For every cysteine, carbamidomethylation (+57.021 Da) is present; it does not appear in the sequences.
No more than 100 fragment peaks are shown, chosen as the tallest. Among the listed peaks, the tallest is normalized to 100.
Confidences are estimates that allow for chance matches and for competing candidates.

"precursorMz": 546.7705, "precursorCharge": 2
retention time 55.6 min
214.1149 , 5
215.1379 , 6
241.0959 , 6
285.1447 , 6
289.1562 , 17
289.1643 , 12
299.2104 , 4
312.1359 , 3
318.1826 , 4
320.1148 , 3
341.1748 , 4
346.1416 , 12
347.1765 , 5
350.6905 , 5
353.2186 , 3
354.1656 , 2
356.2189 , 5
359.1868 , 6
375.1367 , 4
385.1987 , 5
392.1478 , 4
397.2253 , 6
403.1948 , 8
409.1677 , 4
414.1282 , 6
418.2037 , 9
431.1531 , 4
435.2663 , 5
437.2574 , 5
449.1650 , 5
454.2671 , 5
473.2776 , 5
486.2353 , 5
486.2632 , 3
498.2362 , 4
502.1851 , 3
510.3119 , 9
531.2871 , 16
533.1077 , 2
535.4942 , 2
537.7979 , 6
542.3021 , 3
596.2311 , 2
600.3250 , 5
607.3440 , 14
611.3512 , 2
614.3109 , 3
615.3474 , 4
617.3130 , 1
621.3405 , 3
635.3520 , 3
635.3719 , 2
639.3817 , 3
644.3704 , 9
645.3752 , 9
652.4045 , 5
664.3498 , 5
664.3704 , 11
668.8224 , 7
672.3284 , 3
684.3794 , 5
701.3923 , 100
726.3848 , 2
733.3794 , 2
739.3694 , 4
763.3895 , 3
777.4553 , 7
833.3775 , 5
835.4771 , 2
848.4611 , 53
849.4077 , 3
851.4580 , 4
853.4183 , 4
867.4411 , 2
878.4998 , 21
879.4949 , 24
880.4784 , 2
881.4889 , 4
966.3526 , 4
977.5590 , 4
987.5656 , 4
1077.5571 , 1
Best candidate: DEFGLIENR
Conf.: 0.99
Next best: none close
Molecular formula: C47H73N13O17 | Precursor mass error: +1.6 ppm | Share of listed intensity explained: 38% | Backbone bonds with an ion: 6 of 8 | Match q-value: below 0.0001 | Observed mass: 1091.526 Da
Fragment assignments: y2 289.16, internal FGL 318.18, internal LIE 356.22, b3 392.15, y3 418.20, b4-H2O 431.15, b4 449.17, y4 531.29, y5 644.37, y6 701.39, y7 848.46

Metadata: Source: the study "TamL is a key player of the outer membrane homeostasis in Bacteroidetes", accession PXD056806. The material is from Flavobacterium johnsoniae. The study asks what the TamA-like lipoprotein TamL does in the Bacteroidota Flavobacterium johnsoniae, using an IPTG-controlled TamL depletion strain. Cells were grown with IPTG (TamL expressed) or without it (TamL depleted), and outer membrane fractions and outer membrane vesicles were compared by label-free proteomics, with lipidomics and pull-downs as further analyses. Conditions of this sample: medium: CYE medium. Protein digestion was performed with trypsin. The experiment used timsTOF Pro as its mass spectrometer.